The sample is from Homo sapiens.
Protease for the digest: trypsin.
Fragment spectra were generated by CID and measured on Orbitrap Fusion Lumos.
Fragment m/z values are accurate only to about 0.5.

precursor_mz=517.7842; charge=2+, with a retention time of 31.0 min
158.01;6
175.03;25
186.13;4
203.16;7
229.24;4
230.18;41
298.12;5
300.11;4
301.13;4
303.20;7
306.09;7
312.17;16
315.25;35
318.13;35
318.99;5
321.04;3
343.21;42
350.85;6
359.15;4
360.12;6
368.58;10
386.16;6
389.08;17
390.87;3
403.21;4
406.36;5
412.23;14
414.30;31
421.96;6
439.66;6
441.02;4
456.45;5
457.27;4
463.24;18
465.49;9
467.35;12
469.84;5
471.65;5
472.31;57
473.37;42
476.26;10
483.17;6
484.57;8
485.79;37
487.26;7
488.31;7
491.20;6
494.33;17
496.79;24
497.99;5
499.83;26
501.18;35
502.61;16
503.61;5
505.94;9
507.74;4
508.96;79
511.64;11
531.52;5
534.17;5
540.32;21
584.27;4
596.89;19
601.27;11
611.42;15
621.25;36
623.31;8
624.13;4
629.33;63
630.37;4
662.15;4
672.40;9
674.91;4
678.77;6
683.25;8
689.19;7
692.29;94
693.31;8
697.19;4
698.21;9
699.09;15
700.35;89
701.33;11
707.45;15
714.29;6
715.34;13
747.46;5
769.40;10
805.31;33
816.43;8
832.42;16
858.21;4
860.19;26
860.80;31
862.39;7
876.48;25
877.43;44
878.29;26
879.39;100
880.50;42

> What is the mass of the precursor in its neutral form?
Neutral mass: 1033.554 Da; formula: (m/z − 1.00728) × 2.

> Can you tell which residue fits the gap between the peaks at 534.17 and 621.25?
The residue matching the gap of 87.08 is serine (S), residue mass 87.03.

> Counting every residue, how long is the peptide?
7 residues long.

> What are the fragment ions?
{"y6": 692.29, "b5": 700.35, "precursor-H2O(2+)": 508.96, "b4": 629.33, "b1": 343.21, "y5": 621.25, "a1": 315.25, "b3": 501.18, "b2": 414.30, "y1": 175.03, "y3-NH3": 389.08, "a6": 832.42, "b4-H2O": 611.42, "b5 isotope": 701.33, "a5": 672.40, "y6 isotope": 693.31, "a2": 386.16, "y1-NH3": 158.01, "y4": 534.17, "b4 isotope": 630.37}

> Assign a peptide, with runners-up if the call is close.
[+229.1629]-LASQAC[+57.0215]R (secure)

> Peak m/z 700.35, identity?
The identity of the m/z 700.35 peak is b5: the first 5 residues (LASQA), charge 1+.